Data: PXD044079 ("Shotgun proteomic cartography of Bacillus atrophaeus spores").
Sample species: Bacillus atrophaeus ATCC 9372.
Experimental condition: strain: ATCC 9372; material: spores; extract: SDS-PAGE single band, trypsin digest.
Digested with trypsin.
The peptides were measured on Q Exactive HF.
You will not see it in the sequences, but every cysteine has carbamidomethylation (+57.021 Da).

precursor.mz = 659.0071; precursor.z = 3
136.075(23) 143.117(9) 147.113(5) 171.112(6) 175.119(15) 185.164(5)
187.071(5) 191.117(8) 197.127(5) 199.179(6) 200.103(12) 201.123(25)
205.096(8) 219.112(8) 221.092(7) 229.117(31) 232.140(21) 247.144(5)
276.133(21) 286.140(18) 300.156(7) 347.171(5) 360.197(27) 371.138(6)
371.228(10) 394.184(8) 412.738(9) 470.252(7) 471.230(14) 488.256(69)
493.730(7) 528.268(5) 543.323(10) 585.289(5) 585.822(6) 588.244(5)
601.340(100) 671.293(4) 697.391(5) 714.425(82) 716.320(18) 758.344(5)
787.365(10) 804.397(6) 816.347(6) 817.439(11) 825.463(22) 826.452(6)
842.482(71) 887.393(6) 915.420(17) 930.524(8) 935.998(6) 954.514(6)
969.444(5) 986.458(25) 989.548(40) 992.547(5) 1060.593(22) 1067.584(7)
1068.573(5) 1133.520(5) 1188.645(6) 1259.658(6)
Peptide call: VEGIEGMAQAFQLIQQGR
Est. probability: 0.99
Precursor error: +0.1 ppm
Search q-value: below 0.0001
Protein's organism: Bacillus atrophaeus
Precursor neutral mass: 1973.999 Da
Marked peaks:
int. GI-CO 143.12
int. GI 171.11
y1+ 175.12
int. EG 187.07
int. AF-CO 191.12
int. AQ 200.10
a2+ 201.12
int. AF 219.11
b2+ 229.12
y2+ 232.14
int. FQ 276.13
b3+ 286.14
int. EGI 300.16
int. QAF 347.17
y3+ 360.20
y4-NH3+ 471.23
y4+ 488.26
b5+ 528.27
b6+ 585.29
y5+ 601.34
y6-NH3+ 697.39
y6+ 714.43
b7+ 716.32
b8+ 787.37
y7-NH3+ 825.46
y7+ 842.48
b9+ 915.42
b10+ 986.46
y8+ 989.55
y9+ 1060.59
b11+ 1133.52
y10+ 1188.65